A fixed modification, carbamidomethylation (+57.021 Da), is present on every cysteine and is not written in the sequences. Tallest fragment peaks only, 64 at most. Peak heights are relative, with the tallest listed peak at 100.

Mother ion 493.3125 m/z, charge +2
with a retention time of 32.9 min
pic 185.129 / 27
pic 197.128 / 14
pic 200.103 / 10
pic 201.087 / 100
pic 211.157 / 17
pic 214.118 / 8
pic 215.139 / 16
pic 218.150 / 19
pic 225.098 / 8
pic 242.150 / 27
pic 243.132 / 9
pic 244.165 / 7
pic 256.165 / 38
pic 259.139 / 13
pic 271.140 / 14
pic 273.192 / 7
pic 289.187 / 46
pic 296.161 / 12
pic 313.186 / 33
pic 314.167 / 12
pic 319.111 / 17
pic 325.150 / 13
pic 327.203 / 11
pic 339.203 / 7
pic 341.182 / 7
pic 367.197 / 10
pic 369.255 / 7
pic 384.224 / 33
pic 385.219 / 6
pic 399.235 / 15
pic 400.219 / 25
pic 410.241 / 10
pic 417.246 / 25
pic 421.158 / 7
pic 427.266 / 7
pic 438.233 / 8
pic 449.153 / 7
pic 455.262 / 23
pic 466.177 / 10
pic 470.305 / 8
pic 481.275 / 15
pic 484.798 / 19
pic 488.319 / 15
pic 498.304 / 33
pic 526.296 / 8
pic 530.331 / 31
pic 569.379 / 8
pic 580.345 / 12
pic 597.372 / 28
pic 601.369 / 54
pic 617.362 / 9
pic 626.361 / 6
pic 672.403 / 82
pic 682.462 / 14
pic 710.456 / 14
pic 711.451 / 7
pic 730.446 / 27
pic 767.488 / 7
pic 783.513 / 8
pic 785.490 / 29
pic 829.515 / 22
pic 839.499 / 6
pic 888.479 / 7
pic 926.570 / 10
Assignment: RVLEVLTR
ID confidence: 99%
Calculated monoisotopic mass: 984.6080 Da
Precursor error: +2.5 ppm
Bonds covered: 6 of 7
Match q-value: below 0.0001
Precursor neutral mass: 984.610 Da
Ions assigned:
mz,ion
259.139,y(2)-NH3
470.305,y(4)-H2O
481.275,b(4)-NH3
484.798,prec-NH3++
488.319,y(4)
498.304,b(4)
569.379,a(5)
580.345,b(5)-NH3
597.372,b(5)
617.362,y(5)
682.462,a(6)
710.456,b(6)
730.446,y(6)
829.515,y(7)
Likely co-fragmented peptide: AEIAALQAAK, 2+, precursor 493.29. Ions: b(2) 201.087, y(2) 218.150, y(3) 289.187, y(4) 417.246, y(5) 530.331, y(6) 601.369, y(7) 672.403, y(8) 785.490

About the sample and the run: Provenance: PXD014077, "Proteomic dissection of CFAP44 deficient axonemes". The sample derives from Leishmania mexicana MHOM/GT/2001/U1103. Cleavage enzyme: trypsin. Fragmentation was carried out by HCD, with Q Exactive as the instrument.